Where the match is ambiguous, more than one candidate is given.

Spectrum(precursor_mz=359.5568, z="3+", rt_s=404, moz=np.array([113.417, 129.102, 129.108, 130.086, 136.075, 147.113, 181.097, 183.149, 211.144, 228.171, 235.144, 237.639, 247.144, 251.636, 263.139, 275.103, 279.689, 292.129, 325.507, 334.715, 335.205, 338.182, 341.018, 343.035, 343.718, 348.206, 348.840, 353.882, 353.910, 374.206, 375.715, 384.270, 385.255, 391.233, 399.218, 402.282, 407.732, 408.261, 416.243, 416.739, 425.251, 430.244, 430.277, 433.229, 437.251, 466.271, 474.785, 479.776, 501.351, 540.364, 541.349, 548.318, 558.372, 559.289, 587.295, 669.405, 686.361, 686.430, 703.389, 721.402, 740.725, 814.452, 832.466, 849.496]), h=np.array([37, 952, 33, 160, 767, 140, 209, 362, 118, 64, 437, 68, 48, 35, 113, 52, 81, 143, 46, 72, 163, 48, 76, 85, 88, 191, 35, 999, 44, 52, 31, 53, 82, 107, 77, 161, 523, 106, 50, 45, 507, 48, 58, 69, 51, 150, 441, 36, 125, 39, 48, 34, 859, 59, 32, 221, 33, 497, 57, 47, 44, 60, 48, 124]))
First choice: KVYQGVRVK
Estimated probability: 0.99
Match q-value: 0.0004
Residues the ladder does not order: none
Peak identities: {"353.882": "precursor-NH3 3+", "129.102": "y1-H2O", "558.372": "y5", "136.075": "imm. Y", "407.732": "b7-NH3 2+", "425.251": "y7 2+", "686.430": "y6", "474.785": "y8 2+", "235.144": "int. VY-CO", "669.405": "y6-NH3", "335.205": "y6-NH3 2+", "402.282": "y3", "130.086": "y1-NH3", "466.271": "y8-NH3 2+", "292.129": "int. YQ", "147.113": "y1", "501.351": "y4", "849.496": "y7", "211.144": "b2-NH3", "263.139": "int. VY", "391.233": "b3", "343.718": "y6 2+", "385.255": "y3-NH3", "279.689": "y5 2+", "228.171": "b2", "814.452": "b7-NH3", "559.289": "b5-NH3", "384.270": "y3-H2O", "374.206": "b3-NH3", "416.243": "b7 2+", "541.349": "y5-NH3", "832.466": "y7-NH3", "416.739": "y7-NH3 2+", "251.636": "b4-NH3 2+"}

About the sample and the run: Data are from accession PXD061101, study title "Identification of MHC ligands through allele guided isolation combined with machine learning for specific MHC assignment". The biological source of the sample is Homo sapiens. Conditions of this sample: strain: LP-1; material: cell line MHC class I immunopeptides; extract: 50% acetonitrile C18 elution. The spectra come from peptides that were not subjected to protease digestion. Spectra from Q Exactive, fragmentation method HCD.